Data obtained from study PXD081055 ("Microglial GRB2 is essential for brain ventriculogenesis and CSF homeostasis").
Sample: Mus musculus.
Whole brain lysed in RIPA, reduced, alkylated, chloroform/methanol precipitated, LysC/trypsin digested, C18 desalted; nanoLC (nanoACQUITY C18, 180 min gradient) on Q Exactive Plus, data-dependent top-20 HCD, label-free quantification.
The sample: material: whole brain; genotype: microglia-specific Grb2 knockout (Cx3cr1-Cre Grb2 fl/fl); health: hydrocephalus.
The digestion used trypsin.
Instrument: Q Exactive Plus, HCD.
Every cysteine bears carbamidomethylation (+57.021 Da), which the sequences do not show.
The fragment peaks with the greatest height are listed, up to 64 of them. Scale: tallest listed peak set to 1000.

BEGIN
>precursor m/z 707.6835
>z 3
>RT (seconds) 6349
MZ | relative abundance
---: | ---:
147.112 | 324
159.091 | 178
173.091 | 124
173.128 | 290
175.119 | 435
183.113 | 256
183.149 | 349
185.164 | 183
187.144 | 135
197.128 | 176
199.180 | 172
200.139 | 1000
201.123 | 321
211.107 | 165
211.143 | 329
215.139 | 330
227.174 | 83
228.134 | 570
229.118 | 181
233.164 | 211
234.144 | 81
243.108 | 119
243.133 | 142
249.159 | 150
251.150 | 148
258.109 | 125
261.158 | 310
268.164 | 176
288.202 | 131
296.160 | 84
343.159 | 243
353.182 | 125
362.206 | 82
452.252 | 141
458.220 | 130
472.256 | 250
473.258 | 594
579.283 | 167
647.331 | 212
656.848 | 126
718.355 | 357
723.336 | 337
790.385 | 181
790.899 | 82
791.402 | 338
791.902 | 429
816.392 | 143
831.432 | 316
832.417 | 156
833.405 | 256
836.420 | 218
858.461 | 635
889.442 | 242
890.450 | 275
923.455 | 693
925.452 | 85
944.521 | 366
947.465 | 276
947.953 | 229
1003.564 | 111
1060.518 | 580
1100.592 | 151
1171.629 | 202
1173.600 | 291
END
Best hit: NLDLSYNQLHSLGSEQFR [0.99]
Molecular formula: C92H141N27O31
Calculated mass: 2120.0287 Da
Precursor error: -0.0 ppm
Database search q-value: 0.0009
From protein: Leucine-rich repeat transmembrane neuronal protein 3 (Lrrtm3, Q8BZ81)
Observed mass: 2120.029 Da
Interpreted peaks: 175.119 (y1), 200.139 (a2), 211.107 (b2-NH3), 228.134 (b2), 343.159 (b3), 579.283 (y4), 723.336 (y6), 833.405 (y14 2+), 836.420 (y7), 923.455 (y8), 947.465 (y16 2+), 1060.518 (y9), 1173.600 (y10)